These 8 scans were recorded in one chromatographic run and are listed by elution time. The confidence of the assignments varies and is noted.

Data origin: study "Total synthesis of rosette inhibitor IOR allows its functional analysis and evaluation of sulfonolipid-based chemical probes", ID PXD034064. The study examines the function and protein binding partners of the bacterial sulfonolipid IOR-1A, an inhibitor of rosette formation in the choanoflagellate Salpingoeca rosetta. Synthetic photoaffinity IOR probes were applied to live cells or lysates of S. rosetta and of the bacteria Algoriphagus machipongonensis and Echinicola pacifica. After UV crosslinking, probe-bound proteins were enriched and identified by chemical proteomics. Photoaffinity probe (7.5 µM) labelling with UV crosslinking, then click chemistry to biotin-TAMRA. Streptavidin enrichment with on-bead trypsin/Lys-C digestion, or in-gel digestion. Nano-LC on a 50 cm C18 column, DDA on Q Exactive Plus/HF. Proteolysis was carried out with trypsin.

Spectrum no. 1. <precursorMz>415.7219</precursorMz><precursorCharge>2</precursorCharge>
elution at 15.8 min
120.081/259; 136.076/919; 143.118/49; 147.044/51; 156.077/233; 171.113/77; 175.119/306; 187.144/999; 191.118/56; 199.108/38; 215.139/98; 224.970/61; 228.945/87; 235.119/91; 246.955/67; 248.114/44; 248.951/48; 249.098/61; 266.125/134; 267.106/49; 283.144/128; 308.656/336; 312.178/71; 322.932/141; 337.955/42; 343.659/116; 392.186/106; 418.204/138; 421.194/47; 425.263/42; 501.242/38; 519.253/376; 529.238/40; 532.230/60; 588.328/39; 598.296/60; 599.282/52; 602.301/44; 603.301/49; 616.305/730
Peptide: TLPTQDR (confidence 0.60); or none of these (confidence 0.40)
Fragment matches:
120.081/259 n/a; 136.076/919 n/a; 143.118/49 n/a; 147.044/51 n/a; 156.077/233 n/a; 171.113/77 internal PT-CO; 175.119/306 y1; 187.144/999 a2; 191.118/56 n/a; 199.108/38 internal PT; 215.139/98 b2; 224.970/61 n/a; 228.945/87 n/a; 235.119/91 n/a; 246.955/67 n/a; 248.114/44 n/a; 248.951/48 n/a; 249.098/61 n/a; 266.125/134 n/a; 267.106/49 n/a; 283.144/128 n/a; 308.656/336 y5++; 312.178/71 n/a; 322.932/141 n/a; 337.955/42 n/a; 343.659/116 n/a; 392.186/106 n/a; 418.204/138 y3; 421.194/47 n/a; 425.263/42 n/a; 501.242/38 y4-H2O; 519.253/376 y4; 529.238/40 n/a; 532.230/60 n/a; 588.328/39 n/a; 598.296/60 y5-H2O; 599.282/52 y5-NH3; 602.301/44 n/a; 603.301/49 n/a; 616.305/730 y5

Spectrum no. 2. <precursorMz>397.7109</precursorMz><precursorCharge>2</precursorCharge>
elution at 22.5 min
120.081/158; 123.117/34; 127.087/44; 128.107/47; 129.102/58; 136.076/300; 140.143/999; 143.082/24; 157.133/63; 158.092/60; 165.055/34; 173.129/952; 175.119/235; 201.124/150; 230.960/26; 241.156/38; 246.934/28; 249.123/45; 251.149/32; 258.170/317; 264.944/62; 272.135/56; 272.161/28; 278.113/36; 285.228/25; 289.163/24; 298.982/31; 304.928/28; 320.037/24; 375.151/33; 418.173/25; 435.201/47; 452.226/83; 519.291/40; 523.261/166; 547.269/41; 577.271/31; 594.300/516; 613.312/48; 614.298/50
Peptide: SLAAYNR (confidence 0.85); or none of these (confidence 0.15)
Share of listed intensity explained: 54% | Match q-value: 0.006 | Residues the ladder does not order: S1-L2
Fragment matches:
120.081/158 n/a; 123.117/34 n/a; 127.087/44 n/a; 128.107/47 n/a; 129.102/58 n/a; 136.076/300 immonium Y; 140.143/999 n/a; 143.082/24 internal AA; 157.133/63 n/a; 158.092/60 y1-NH3; 165.055/34 n/a; 173.129/952 a2; 175.119/235 y1; 201.124/150 b2; 230.960/26 n/a; 241.156/38 n/a; 246.934/28 n/a; 249.123/45 n/a; 251.149/32 n/a; 258.170/317 n/a; 264.944/62 n/a; 272.135/56 y2-NH3; 272.161/28 b3; 278.113/36 internal YN; 285.228/25 n/a; 289.163/24 y2; 298.982/31 n/a; 304.928/28 n/a; 320.037/24 n/a; 375.151/33 n/a; 418.173/25 n/a; 435.201/47 y3-NH3; 452.226/83 y3; 519.291/40 n/a; 523.261/166 y4; 547.269/41 n/a; 577.271/31 y5-NH3; 594.300/516 y5; 613.312/48 n/a; 614.298/50 n/a

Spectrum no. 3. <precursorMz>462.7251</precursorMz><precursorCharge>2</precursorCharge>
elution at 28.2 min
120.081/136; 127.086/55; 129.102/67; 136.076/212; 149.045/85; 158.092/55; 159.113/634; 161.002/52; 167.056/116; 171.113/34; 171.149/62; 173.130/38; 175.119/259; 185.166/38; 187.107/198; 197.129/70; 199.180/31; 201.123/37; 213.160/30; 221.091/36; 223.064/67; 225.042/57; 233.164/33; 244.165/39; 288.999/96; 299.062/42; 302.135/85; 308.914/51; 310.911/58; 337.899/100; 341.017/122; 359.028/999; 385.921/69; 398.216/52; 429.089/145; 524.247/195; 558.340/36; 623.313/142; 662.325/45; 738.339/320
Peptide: no peptide assigned

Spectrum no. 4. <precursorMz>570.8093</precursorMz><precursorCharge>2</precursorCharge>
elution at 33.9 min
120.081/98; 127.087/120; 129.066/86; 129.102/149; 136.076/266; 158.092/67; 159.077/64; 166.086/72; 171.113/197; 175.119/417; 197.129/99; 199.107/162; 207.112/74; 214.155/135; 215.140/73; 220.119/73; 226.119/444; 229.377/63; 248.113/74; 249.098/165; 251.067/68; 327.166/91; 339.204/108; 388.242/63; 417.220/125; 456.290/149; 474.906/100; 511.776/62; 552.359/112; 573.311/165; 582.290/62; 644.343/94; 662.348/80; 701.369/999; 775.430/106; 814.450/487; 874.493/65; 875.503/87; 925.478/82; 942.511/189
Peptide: TPQIGAGVGGGAR (confidence 0.99)
Share of listed intensity explained: 61% | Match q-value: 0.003 | Residues the ladder does not order: T1-P2, G7-V8, G9-A12
Fragment matches:
120.081/98 n/a; 127.087/120 n/a; 129.066/86 internal GA; 129.102/149 n/a; 136.076/266 n/a; 158.092/67 y1-NH3; 159.077/64 n/a; 166.086/72 n/a; 171.113/197 a2; 175.119/417 y1; 197.129/99 n/a; 199.107/162 b2; 207.112/74 n/a; 214.155/135 n/a; 215.140/73 n/a; 220.119/73 n/a; 226.119/444 internal PQ; 229.377/63 n/a; 248.113/74 n/a; 249.098/165 n/a; 251.067/68 n/a; 327.166/91 b3; 339.204/108 internal PQI; 388.242/63 n/a; 417.220/125 y5; 456.290/149 n/a; 474.906/100 n/a; 511.776/62 y12-NH3++; 552.359/112 n/a; 573.311/165 y7; 582.290/62 n/a; 644.343/94 y8; 662.348/80 n/a; 701.369/999 y9; 775.430/106 n/a; 814.450/487 y10; 874.493/65 n/a; 875.503/87 n/a; 925.478/82 y11-NH3; 942.511/189 y11

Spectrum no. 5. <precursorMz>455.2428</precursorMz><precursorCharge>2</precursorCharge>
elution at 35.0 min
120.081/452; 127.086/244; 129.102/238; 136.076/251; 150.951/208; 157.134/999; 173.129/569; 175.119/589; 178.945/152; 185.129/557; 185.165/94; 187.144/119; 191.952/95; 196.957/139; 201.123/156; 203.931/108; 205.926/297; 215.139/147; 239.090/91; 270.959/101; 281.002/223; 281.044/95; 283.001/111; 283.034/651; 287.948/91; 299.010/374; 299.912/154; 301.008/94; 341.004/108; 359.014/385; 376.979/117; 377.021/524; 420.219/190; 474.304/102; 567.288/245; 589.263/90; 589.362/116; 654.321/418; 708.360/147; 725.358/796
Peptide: ALASFSGTR (confidence 0.90)
Share of listed intensity explained: 40% | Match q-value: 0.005 | Residues the ladder does not order: A1-L2, S6-T8
Fragment matches:
120.081/452 immonium F; 127.086/244 n/a; 129.102/238 n/a; 136.076/251 n/a; 150.951/208 n/a; 157.134/999 a2; 173.129/569 n/a; 175.119/589 y1; 178.945/152 n/a; 185.129/557 b2; 185.165/94 n/a; 187.144/119 n/a; 191.952/95 n/a; 196.957/139 n/a; 201.123/156 n/a; 203.931/108 n/a; 205.926/297 n/a; 215.139/147 n/a; 239.090/91 n/a; 270.959/101 n/a; 281.002/223 n/a; 281.044/95 n/a; 283.001/111 n/a; 283.034/651 n/a; 287.948/91 n/a; 299.010/374 n/a; 299.912/154 n/a; 301.008/94 n/a; 341.004/108 n/a; 359.014/385 n/a; 376.979/117 n/a; 377.021/524 n/a; 420.219/190 y4; 474.304/102 n/a; 567.288/245 y5; 589.263/90 n/a; 589.362/116 n/a; 654.321/418 y6; 708.360/147 n/a; 725.358/796 y7

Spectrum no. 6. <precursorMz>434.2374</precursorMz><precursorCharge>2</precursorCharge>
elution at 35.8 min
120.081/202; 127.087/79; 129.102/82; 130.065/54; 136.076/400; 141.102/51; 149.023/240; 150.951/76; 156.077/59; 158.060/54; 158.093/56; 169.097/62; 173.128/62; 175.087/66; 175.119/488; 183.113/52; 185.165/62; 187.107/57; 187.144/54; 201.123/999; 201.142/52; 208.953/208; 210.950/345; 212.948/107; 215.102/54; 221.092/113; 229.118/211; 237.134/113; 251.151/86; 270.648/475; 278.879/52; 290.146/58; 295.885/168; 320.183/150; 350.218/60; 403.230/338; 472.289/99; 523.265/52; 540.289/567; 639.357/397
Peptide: DIVHLDR (confidence 0.85); or none of these (confidence 0.15)
Share of listed intensity explained: 58% | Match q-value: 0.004 | Residues the ladder does not order: D1-I2
Fragment matches:
120.081/202 n/a; 127.087/79 n/a; 129.102/82 n/a; 130.065/54 n/a; 136.076/400 n/a; 141.102/51 n/a; 149.023/240 n/a; 150.951/76 n/a; 156.077/59 n/a; 158.060/54 n/a; 158.093/56 y1-NH3; 169.097/62 n/a; 173.128/62 n/a; 175.087/66 n/a; 175.119/488 y1; 183.113/52 n/a; 185.165/62 n/a; 187.107/57 n/a; 187.144/54 n/a; 201.123/999 a2; 201.142/52 n/a; 208.953/208 n/a; 210.950/345 n/a; 212.948/107 n/a; 215.102/54 n/a; 221.092/113 n/a; 229.118/211 b2; 237.134/113 internal VH; 251.151/86 internal HL; 270.648/475 y4++; 278.879/52 n/a; 290.146/58 y2; 295.885/168 n/a; 320.183/150 y5++; 350.218/60 internal IVH; 403.230/338 y3; 472.289/99 n/a; 523.265/52 y4-NH3; 540.289/567 y4; 639.357/397 y5

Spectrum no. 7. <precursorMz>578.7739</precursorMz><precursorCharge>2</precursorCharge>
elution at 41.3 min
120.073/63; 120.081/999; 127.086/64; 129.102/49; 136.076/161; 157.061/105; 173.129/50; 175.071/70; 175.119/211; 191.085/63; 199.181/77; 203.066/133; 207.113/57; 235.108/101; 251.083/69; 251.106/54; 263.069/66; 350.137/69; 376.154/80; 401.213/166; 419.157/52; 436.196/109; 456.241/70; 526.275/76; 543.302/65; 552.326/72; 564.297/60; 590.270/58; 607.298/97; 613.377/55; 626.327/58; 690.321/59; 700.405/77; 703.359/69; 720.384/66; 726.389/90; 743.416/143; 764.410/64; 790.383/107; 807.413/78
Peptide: unknown

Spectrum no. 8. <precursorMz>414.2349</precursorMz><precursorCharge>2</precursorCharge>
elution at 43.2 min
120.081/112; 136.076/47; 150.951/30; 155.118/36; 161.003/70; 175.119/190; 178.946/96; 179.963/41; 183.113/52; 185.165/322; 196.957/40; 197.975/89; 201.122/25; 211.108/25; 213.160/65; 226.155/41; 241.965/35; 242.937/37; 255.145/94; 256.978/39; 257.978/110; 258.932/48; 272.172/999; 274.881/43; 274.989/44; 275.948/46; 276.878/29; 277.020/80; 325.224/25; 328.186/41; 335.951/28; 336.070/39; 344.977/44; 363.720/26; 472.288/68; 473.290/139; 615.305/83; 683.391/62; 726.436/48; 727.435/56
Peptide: no confident match